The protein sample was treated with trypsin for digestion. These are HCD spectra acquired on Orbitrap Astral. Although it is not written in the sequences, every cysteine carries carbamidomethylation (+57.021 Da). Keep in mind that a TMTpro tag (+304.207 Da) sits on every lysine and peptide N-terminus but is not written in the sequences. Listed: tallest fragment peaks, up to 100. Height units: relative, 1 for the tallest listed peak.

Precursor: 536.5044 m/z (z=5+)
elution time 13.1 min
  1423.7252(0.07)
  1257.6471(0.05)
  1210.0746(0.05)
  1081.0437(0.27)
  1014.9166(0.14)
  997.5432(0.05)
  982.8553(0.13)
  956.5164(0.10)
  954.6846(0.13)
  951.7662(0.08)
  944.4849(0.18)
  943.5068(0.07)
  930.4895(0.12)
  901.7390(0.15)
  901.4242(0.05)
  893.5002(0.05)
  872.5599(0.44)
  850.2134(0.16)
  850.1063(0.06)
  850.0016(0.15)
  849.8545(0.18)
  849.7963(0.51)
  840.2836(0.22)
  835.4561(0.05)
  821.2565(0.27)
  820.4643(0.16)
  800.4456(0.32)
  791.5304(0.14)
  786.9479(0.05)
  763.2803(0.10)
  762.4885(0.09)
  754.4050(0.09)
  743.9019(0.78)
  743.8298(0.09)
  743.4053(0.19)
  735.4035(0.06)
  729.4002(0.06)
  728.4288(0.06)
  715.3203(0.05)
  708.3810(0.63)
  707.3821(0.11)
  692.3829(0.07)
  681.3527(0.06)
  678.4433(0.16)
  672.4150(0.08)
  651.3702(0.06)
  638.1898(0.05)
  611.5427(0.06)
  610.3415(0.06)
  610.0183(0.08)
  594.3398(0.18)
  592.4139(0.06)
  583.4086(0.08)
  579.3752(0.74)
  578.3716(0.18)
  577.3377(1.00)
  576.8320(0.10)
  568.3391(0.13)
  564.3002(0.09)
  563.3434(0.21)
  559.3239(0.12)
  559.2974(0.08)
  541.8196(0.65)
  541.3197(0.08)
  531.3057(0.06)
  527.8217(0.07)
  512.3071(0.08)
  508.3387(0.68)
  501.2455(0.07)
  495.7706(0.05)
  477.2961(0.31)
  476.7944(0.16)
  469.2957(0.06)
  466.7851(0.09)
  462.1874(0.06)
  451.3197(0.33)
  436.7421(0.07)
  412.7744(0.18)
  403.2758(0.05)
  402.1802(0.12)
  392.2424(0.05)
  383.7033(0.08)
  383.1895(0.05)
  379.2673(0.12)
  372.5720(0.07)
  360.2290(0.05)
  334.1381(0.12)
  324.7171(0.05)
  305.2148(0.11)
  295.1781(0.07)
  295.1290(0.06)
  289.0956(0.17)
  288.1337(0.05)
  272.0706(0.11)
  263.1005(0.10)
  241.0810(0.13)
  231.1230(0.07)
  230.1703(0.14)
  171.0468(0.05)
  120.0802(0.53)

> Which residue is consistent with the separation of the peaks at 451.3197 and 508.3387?
The step is 57.0190; glycine (G) has residue mass 57.0215 and matches it.

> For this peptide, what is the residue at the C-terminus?
Residue: lysine (K).

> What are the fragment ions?
| m/z | ion |
|---|---|
| 120.0802 | immonium F |
| 263.1005 | internal-FD |
| 289.0956 | internal-CQ |
| 305.2148 | tag ion |
| 334.1381 | internal-AFD |
| 392.2424 | b(1) |
| 402.1802 | internal-ICQ |
| 412.7744 | b(2)^2+ |
| 451.3197 | y(1) |
| 477.2961 | b(3)^2+ |
| 501.2455 | internal-CQLV |
| 508.3387 | y(2) |
| 541.8196 | b(4)^2+ |
| 568.3391 | b(5)-H2O^2+ |
| 577.3377 | b(5)^2+ |
| 579.3752 | y(3) |
| 678.4433 | y(4) |
| 708.3810 | b(7)^2+ |
| 743.9019 | b(8)^2+ |
| 754.4050 | y(11)-H2O^2+ |
| 791.5304 | y(5) |
| 800.4456 | b(9)^2+ |
| 893.5002 | precursor^3+ |
| 944.4849 | b(11)^2+ |

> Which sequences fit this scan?
SKEEAFDAICQLVAGK
Probability correct: 0.99
Alternatives: none

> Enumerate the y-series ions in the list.
y1, y2, y3, y4 and y5.

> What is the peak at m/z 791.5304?
The peak at m/z 791.5304 comes from y(5), that is, the last 5 residues (LVAGK), charge 1+.

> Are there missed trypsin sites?
n = 1; after K2.

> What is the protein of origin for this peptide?
Tubulin polymerization-promoting protein family member 3 (TPPP3, Q9BW30), residues 91 to 106.